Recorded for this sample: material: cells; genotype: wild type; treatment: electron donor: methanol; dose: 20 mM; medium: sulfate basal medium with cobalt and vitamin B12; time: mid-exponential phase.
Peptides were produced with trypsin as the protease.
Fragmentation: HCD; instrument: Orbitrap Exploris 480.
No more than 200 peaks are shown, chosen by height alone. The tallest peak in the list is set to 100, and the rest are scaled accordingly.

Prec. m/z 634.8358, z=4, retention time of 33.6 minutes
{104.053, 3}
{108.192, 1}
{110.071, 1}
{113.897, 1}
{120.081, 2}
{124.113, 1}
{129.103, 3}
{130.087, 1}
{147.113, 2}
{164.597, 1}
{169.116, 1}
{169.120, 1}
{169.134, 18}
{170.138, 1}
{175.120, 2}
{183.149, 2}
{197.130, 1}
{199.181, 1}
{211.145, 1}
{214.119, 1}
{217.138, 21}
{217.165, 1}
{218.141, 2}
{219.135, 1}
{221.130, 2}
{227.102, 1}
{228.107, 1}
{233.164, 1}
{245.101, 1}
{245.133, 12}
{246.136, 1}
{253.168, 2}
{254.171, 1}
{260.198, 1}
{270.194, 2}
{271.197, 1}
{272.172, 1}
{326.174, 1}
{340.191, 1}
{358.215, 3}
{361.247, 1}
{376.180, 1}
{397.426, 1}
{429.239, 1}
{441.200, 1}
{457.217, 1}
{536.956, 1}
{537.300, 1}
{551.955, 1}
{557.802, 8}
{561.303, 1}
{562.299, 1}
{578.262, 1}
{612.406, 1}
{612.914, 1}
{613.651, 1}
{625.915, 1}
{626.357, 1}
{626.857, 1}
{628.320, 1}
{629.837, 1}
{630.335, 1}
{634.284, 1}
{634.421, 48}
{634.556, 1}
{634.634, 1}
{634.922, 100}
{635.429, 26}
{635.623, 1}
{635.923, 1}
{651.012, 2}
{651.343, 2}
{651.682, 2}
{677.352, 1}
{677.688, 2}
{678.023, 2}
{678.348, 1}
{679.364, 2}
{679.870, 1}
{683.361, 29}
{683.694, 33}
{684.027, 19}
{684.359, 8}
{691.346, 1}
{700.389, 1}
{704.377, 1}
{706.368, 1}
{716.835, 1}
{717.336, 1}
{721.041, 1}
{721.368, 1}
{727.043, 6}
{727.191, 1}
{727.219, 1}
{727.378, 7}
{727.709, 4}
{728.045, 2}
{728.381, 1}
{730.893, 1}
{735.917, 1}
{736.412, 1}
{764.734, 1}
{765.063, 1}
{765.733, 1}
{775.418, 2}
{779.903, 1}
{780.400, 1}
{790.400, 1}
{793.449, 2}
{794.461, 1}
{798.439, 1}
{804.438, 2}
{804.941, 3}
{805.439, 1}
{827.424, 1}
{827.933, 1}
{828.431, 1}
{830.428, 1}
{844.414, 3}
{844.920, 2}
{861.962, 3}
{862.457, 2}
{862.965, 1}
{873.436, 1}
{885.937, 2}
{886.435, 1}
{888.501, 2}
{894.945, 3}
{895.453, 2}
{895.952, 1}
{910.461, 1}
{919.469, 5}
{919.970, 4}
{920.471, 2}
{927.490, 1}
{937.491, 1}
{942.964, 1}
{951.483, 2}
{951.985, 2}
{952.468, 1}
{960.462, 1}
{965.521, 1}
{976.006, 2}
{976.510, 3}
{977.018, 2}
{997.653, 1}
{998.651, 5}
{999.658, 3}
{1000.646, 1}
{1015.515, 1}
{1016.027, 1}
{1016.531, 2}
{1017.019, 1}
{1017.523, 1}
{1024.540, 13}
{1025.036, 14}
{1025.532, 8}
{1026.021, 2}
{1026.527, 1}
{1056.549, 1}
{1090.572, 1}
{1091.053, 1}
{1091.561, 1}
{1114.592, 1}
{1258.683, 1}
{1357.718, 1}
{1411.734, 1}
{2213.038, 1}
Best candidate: LMLMPLDDHLVHRGDGVFETLK (very strong)
Modifications: none
Molecular formula: C113H182N30O32S2
Theoretical neutral mass: 2535.2978 Da
Precursor error: +6.4 ppm
Explained intensity: 45%
Backbone bonds with an ion: 15 of 21
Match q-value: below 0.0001
Neutral mass: 2535.314 Da
Marked peaks:
104.053: M immonium
110.071: H immonium
120.081: F immonium
129.103: y1-H2O+
130.087: y1-NH3+
147.113: y1+
183.149: int PL-CO
211.145: int PL
217.138: a2+
218.141: a2+ isotope
245.133: b2+
246.136: b2+ isotope
260.198: y2+
326.174: int PLD
358.215: b3+
361.247: y3+
441.200: int PLDD
561.303: y10++
578.262: int PLDDH
629.837: y11++
630.335: y11++ isotope
651.012: y17+++
651.343: y17+++ isotope
651.682: y17+++ 2nd isotope
679.364: y12++
679.870: y12++ isotope
683.361: y18+++
683.694: y18+++ isotope
684.027: y18+++ 2nd isotope
684.359: y18+++ 3rd isotope
691.346: int PLDDHL
727.043: y19+++
727.378: y19+++ isotope
727.709: y19+++ 2nd isotope
728.045: y19+++ 3rd isotope
735.917: y13++
764.734: y20+++
765.063: y20+++ isotope
793.449: y7+
804.438: y14++
804.941: y14++ isotope
805.439: y14++ 2nd isotope
861.962: y15++
862.457: y15++ isotope
862.965: y15++ 2nd isotope
910.461: y16-H2O++
919.469: y16++
919.970: y16++ isotope
920.471: y16++ 2nd isotope
976.006: y17++
976.510: y17++ isotope
977.018: y17++ 2nd isotope
1015.515: b18-NH3++
1024.540: y18++
1025.036: y18++ isotope
1025.532: y18++ 2nd isotope
1258.683: y11+
1357.718: y12+